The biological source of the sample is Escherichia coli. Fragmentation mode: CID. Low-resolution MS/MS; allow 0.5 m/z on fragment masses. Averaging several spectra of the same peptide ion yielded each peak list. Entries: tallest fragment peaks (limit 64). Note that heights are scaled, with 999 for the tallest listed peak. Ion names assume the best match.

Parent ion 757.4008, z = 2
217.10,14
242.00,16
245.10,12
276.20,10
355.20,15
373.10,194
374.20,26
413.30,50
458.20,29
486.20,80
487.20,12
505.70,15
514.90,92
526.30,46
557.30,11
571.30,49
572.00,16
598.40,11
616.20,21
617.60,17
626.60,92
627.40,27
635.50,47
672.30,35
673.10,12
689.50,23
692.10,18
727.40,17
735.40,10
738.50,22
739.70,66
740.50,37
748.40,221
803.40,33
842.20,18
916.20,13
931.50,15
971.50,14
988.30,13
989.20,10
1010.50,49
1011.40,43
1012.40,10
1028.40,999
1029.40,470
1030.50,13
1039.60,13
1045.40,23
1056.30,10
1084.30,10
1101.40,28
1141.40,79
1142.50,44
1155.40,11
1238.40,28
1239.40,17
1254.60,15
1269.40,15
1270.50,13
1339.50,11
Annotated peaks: 373.10 b3, 374.20 b3 M+1, 413.30 y3, 458.20 a4, 486.20 b4, 487.20 b4 M+1, 514.90 y8++, 526.30 y4, 571.30 y9++, 626.60 y10-H2O++, 635.50 y10++, 672.30 y5-NH3, 689.50 y5, 748.40 precursor-H2O++, 803.40 y6, 1010.50 y8-H2O, 1028.40 y8, 1029.40 y8 M+1, 1101.40 b9, 1141.40 y9, 1142.50 y9 M+1, 1238.40 b10, 1239.40 b10 M+1
Best match: MLQIPQNYIHTR
Certainty: 99%
PTMs: none
Formula: C67H108N20O18S
Calculated monoisotopic mass: 1512.7871 Da
Explained intensity: 81%